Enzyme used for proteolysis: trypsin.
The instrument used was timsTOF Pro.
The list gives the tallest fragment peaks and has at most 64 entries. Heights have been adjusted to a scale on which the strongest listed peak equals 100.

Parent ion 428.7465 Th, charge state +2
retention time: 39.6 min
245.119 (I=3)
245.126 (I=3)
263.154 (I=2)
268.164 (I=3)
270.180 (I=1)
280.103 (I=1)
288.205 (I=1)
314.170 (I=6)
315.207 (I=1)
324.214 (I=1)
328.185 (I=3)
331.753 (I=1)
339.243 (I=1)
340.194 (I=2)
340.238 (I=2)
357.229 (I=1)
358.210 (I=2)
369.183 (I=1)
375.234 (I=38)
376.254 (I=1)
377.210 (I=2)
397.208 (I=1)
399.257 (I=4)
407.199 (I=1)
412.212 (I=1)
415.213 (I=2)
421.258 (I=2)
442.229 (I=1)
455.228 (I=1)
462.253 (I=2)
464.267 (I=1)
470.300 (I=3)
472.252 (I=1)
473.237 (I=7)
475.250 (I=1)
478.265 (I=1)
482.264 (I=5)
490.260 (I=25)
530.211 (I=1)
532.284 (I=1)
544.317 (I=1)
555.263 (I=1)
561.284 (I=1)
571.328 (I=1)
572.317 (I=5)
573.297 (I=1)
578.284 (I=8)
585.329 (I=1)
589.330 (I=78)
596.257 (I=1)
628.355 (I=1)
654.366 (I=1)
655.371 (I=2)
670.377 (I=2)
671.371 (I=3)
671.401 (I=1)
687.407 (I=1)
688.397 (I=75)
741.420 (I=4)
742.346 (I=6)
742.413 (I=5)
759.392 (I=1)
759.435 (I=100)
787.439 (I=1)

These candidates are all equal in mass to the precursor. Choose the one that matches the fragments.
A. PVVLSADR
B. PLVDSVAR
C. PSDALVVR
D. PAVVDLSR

Option D, PAVVDLSR. Matched b and y ions by option: 1 for A, 1 for B, 1 for C and 7 for D.

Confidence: 0.99
Annotated peaks: 245.126 [y2-17], 268.164 [b3], 270.180 [int(AVV)], 314.170 [int(VVD)], 328.185 [int(VDL)], 358.210 [y3-17], 375.234 [y3], 472.252 [y4-18], 473.237 [y4-17], 482.264 [b5], 490.260 [y4], 589.330 [y5], 671.371 [y6-17], 688.397 [y6], 741.420 [y7-18], 742.413 [y7-17], 759.435 [y7]